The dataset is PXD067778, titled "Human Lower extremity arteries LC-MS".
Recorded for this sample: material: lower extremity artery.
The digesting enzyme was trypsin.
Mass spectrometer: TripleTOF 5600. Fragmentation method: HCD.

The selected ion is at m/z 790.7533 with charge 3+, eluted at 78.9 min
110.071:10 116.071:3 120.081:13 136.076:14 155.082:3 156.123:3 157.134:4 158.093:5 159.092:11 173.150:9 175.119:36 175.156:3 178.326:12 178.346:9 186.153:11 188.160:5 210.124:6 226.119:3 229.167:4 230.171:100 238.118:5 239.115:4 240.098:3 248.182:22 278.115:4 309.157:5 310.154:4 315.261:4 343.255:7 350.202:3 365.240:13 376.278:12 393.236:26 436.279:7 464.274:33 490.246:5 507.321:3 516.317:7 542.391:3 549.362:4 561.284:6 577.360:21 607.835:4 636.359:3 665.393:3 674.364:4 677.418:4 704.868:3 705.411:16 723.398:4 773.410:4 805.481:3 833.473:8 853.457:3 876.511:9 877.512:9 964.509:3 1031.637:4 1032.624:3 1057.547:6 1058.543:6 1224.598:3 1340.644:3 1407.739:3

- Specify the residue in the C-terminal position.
  R, that is, arginine.

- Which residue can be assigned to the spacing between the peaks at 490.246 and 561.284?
  It works out to 71.038, which fits alanine (A) (residue mass 71.037).

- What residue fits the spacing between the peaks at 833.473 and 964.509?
  Gap: 131.036 | Match: methionine (M) | Residue mass: 131.040

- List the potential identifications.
  [+229.1629]-YAIQQMMEDK[+229.1629]LAWER
Confidence: 0.99

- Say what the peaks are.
  - imm(Y), 136.076
- y1-NH3, 158.093
- imm(W), 159.092
- y1, 175.119
- intact tag, 230.171
- a1, 365.240
- b1, 393.236
- a2, 436.279
- b2, 464.274
- y3, 490.246
- y6-H2O^2+, 507.321
- y6^2+, 516.317
- internal K[+229.1629]LA, 542.391
- a3, 549.362
- y4, 561.284
- b3, 577.360
- y5, 674.364
- a4, 677.418
- b4, 705.411
- a5, 805.481
- b5, 833.473
- b6, 964.509
- y6, 1031.637
- b8, 1224.598

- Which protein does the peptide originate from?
  Myomesin-2 (MYOM2, P54296), residues 129 to 143.

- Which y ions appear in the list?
  y1, y3, y4, y5 and y6.